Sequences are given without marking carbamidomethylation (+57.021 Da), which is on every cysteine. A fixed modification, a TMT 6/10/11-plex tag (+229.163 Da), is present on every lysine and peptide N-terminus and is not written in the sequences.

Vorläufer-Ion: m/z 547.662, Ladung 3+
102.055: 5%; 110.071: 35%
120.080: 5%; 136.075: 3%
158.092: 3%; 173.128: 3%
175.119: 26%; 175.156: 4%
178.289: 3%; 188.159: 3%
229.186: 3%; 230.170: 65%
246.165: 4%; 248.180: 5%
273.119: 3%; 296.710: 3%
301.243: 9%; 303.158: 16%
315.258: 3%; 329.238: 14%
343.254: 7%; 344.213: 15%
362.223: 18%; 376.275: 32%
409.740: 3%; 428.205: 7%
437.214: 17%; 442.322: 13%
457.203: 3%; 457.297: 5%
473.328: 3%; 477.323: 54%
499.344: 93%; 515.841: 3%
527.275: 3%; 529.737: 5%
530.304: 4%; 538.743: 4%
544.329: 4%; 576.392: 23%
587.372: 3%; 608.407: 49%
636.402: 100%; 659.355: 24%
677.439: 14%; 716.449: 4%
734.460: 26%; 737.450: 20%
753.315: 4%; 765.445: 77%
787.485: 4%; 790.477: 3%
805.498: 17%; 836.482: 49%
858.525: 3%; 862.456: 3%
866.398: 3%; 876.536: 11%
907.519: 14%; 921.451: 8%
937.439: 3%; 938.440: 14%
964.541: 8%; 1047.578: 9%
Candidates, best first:
1. VLGHEAAGTVTK (confidence 99%)
Mods: only the fixed ones | Molecular formula: C67[13C]8H127N17[15N]2O21 | Intensity explained: 77% | Cleavages seen: 11 of 11 | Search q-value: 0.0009 | Source protein: Sorbitol dehydrogenase (Sord, Q64442) | Protein's organism: Mus musculus | Measured neutral mass: 1639.964 Da | Order not shown by the fragments: none
Interpreted peaks: 376.275 (y1+); 477.323 (y2+); 576.392 (y3+); 677.439 (y4+); 734.460 (y5+); 805.498 (y6+); 876.536 (y7+); 329.238 (b1+); 442.322 (b2+); 499.344 (b3+); 636.402 (b4+); 765.445 (b5+); 836.482 (b6+); 907.519 (b7+); 964.541 (b8+); 716.449 (y5-H2O+); 787.485 (y6-H2O+); 858.525 (y7-H2O+); 409.740 (b6-H2O++); 1047.578 (b9-H2O+); 301.243 (a1+); 608.407 (a4+); 737.450 (a5+); 437.214 (internal-LGHE); 102.055 (imm. E); 110.071 (imm. H); 230.170 (whole tag)

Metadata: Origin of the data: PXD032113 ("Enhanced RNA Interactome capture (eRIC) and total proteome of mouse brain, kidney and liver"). This sample is of Mus musculus origin. The sample: strain: C57BL/6J; genotype: wild type. The protease used was trypsin. MS/MS acquired on Orbitrap Fusion Lumos.